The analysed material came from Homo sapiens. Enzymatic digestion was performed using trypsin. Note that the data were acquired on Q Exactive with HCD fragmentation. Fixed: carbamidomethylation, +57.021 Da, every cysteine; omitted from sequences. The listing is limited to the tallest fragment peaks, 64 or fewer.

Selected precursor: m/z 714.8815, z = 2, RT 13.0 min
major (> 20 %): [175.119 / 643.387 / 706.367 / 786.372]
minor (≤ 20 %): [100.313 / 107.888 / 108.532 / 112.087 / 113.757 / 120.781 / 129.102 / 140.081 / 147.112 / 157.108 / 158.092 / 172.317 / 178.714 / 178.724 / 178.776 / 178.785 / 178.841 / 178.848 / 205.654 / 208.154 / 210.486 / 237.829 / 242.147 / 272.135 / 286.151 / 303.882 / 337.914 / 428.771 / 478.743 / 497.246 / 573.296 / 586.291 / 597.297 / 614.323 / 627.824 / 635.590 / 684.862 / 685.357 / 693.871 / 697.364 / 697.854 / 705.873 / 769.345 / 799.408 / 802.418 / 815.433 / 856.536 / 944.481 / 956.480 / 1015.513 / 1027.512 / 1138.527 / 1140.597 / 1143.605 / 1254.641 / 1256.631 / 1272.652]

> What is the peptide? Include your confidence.
REKAEGDVAALNR, confident

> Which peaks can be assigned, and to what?
112.087  imm R-NH3
157.108  y1-H2O
158.092  y1-NH3
175.119  y1
272.135  y2-NH3
286.151  b2
478.743  b9 2+
597.297  b5-NH3
614.323  b5
627.824  b12 2+
643.387  y6
705.873  p-H2O 2+
706.367  p-NH3 2+
769.345  b7-NH3
786.372  b7
815.433  y8
944.481  y9
956.480  b9
1015.513  y10
1027.512  b10
1140.597  b11
1143.605  y11
1254.641  b12
1272.652  y12

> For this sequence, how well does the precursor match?
A theoretical m/z of 714.8813 puts the error at +0.3 ppm.

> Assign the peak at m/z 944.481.
Peak at m/z 944.481, assigned y9: the last 9 residues (EGDVAALNR), charge 1+.

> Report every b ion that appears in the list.
b2, b5, b7, b9, b10, b11 and b12.